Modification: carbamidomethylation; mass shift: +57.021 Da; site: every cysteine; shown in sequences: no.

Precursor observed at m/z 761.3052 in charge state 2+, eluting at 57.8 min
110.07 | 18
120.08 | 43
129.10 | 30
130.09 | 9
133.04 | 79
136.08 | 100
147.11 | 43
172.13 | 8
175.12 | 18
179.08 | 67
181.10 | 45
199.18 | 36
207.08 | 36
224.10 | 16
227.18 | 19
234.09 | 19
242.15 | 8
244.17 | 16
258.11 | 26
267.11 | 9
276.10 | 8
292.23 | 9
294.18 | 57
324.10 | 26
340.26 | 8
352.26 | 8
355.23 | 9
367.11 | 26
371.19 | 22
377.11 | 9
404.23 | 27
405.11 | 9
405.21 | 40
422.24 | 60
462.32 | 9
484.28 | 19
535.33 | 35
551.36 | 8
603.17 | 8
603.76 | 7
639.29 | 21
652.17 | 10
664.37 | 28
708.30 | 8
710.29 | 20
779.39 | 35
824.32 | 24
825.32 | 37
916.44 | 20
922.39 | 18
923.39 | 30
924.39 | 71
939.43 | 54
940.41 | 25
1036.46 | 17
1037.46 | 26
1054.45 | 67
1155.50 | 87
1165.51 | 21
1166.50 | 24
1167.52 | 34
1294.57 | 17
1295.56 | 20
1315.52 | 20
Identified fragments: 120.08 (F immonium), 129.10 (y1-H2O), 130.09 (y1-NH3), 133.04 (C(cam) immonium), 136.08 (Y immonium), 147.11 (y1), 179.08 (a1), 207.08 (b1), 242.15 (int(IQ)), 294.18 (y2), 367.11 (b2), 371.19 (int(EIQ)), 404.23 (y3-H2O), 405.11 (int(CDE)), 405.21 (y3-NH3), 422.24 (y3), 535.33 (y4), 664.37 (y5), 779.39 (y6), 922.39 (y7-NH3), 939.43 (y7), 1054.45 (y8), 1155.50 (y9), 1315.52 (y10)
Rank 1: [Carbamyl]-YCTDCDEIQFK
Confidence: 0.99
Close rivals: none
Modifications: carbamylation on the N-terminus
Elemental formula: C63H92N16O24S2
Calculated mass: 1520.5912 Da
Bonds covered: 10 of 10
Measured neutral mass: 1520.596 Da

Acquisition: The sample material stems from Homo sapiens. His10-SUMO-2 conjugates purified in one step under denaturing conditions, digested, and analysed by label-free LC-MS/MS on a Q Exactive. Sample conditions: strain: U2OS; treatment: hydroxyurea; time: 24 h; extract: His10-SUMO-2 conjugate purification (denaturing). The proteins were cleaved with trypsin. The experiment used HCD for fragmentation.